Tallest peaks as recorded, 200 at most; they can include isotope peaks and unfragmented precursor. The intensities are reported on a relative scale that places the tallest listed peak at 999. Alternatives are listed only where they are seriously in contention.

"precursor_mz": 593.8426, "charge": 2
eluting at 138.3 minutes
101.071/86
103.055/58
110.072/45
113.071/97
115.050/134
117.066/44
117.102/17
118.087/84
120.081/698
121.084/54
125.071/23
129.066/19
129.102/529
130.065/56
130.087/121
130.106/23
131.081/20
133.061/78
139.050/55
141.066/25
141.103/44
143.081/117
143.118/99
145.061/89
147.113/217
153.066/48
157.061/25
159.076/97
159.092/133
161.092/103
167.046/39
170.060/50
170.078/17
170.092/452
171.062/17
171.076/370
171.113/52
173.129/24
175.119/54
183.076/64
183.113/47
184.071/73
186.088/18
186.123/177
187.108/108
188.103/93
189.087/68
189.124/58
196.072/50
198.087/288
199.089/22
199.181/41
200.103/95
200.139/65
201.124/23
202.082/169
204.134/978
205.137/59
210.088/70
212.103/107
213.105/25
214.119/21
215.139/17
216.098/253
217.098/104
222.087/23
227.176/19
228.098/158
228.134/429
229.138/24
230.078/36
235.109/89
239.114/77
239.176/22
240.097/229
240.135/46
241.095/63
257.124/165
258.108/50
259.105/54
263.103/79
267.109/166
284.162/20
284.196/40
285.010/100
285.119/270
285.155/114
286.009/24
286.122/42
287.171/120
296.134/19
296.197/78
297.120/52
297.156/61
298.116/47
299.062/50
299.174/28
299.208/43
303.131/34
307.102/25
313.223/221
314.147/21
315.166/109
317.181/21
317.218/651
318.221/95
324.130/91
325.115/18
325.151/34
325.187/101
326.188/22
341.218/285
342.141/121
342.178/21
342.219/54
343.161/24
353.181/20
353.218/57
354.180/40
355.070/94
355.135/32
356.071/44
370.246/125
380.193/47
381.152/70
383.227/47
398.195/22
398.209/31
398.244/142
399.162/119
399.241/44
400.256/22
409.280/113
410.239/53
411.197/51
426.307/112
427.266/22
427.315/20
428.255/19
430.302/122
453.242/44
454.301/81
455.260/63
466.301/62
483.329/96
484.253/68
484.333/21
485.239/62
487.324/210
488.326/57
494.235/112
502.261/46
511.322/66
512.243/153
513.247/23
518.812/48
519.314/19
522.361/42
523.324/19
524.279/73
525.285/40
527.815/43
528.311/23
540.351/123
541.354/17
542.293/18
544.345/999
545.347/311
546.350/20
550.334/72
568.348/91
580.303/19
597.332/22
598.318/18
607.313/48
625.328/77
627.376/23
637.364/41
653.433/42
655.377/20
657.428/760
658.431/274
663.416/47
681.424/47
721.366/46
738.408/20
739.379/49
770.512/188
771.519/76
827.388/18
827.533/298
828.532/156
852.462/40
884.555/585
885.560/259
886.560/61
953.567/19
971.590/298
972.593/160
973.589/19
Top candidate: GGTSGGLLGGLLGK
Conf.: secure, 99%
Modified residues: none
Formula: C51H91N15O17
Monoisotopic mass: 1185.6717 Da
Explained intensity: 58%
Protein match: BPI fold-containing family A member 1 (BPIFA1, Q9NP55)
Residues: 81-94
Observed mass: 1185.671 Da
Fragment annotation: 544.345 is y6, 204.134 is y2, 657.428 is y7, 317.218 is y3, 884.555 is y10, 129.102 is y1-H2O, 228.134 is internal-GGL, 171.076 is internal-TS-H2O, 545.347 is y6 13C, 971.590 is y11, 827.533 is y9, 198.087 is b3-H2O, 341.218 is internal-GGLL, 658.431 is y7 13C, 285.119 is b4-H2O, 885.560 is y10 13C, 216.098 is b3, 147.113 is y1, 487.324 is y5, 770.512 is y8, 186.123 is y2-H2O, 202.082 is internal-SGG, 972.593 is y11 13C, 828.532 is y9 13C, 512.243 is b7-H2O, 115.050 is b2, 430.302 is y4, 342.141 is b5-H2O, 130.087 is y1-NH3, 399.162 is b6-H2O, 315.166 is internal-SGGL, 187.108 is y2-NH3, 161.092 is internal-TS-CO, 143.118 is internal-GL-CO, 159.076 is internal-GT, 318.221 is y3 13C, 188.103 is a3, 145.061 is internal-SG, 625.328 is b8-H2O, 771.519 is y8 13C, 184.071 is internal-SGG-H2O, 189.087 is internal-TS, 886.560 is y10 13C2, 205.137 is y2 13C, 488.326 is y5 13C, 342.219 is internal-GGLL 13C, 171.113 is internal-GL, 739.379 is b10-H2O, 117.066 is internal-SG-CO, 299.208 is y3-H2O, 527.815 is y12-H2O^2+, 286.122 is b4-H2O 13C, 199.181 is internal-LL-CO, 852.462 is b11-H2O, 284.196 is internal-GLL, 303.131 is b4, 141.066 is internal-GT-H2O, 229.138 is internal-GGL 13C, 513.247 is b7-H2O 13C, 130.106 is y1-H2O 13C, 199.089 is b3-H2O 13C, 131.081 is internal-GT-CO, 546.350 is y6 13C2, 973.589 is y11 13C2, 227.176 is internal-LL

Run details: The biological source of the sample is Homo sapiens. Sample conditions: material: peripheral blood mononuclear cells; treatment: inflammatory stimulation plus dexamethasone; extract: cytoplasmic proteins. The experiment used HCD for fragmentation.